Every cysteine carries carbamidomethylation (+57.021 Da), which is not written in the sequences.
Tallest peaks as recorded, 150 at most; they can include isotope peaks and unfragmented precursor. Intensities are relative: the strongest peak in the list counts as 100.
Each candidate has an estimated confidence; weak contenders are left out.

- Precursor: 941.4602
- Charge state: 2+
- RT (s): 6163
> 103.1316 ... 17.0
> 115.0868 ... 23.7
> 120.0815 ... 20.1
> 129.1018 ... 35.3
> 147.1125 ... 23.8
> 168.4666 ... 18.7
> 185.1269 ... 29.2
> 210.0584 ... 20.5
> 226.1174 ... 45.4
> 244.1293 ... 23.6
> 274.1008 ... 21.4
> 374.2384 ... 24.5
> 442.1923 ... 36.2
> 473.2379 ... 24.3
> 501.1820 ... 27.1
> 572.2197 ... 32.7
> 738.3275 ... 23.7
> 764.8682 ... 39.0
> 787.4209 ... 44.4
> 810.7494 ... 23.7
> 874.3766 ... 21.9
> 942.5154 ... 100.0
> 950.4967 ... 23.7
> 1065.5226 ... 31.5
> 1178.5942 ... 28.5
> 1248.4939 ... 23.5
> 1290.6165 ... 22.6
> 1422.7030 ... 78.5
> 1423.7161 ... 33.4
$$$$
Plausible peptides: {"AATESPFLDYGENLVQK": "99%"}
Modified residues: none
Precursor error: -5.2 ppm
Cleavages seen: 8 of 16
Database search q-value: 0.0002
From protein: Separin (Espl1, P60330)
Fragment annotation: 115.09 -> a2+ | 120.08 -> imm F | 129.10 -> y1-H2O+ | 147.11 -> y1+ | 226.12 -> b3-H2O+ | 244.13 -> b3+ | 374.24 -> y3+ | 442.19 -> b5-H2O+ | 473.24 -> int. PFLD | 787.42 -> y7+ | 950.50 -> y8+ | 1065.52 -> y9+ | 1178.59 -> y10+ | 1422.70 -> y12+ | 1423.72 -> y12+ isotope

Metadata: The sample is from Mus musculus. Digestion was done with trypsin. Instrument = Orbitrap Fusion Lumos; fragmentation = HCD.